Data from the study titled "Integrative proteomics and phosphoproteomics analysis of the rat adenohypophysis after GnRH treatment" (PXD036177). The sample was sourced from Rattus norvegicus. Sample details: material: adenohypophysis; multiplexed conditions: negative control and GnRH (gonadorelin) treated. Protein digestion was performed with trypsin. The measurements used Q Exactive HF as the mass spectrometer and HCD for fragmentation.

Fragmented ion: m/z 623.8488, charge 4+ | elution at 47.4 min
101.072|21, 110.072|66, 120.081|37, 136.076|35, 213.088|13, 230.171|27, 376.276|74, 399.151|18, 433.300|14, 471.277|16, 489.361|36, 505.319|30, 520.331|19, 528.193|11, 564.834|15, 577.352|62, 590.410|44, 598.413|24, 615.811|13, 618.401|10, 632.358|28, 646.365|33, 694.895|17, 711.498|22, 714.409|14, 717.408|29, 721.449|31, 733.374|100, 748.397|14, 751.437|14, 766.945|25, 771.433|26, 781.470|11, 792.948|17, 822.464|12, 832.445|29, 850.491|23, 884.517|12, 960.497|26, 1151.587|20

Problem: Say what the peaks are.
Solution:
- imm. Q, 101.072
- imm. H, 110.072
- imm. F, 120.081
- whole tag, 230.171
- y1, 376.276
- y2, 433.300
- b3, 471.277
- y3, 520.331
- y4, 577.352
- y10++, 632.358
- y5, 714.409
- y12++, 717.408
- b5, 733.374
- b12++, 748.397
- y13++, 766.945
- y6, 771.433
- y14-NH3++, 822.464
- b6, 832.445
- y7, 884.517
- b7, 960.497

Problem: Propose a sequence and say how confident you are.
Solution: [+229.1629]-GPSFDVQVGLHELLGHGSGK[+229.1629], 99%

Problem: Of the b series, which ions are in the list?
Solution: b3, b5, b6, b7 and b12.

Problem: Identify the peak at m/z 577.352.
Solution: The identity of the m/z 577.352 peak is y4: the last 4 residues (GSGK), charge 1+.

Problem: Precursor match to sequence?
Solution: Expected m/z 623.8470; deviation +2.9 ppm.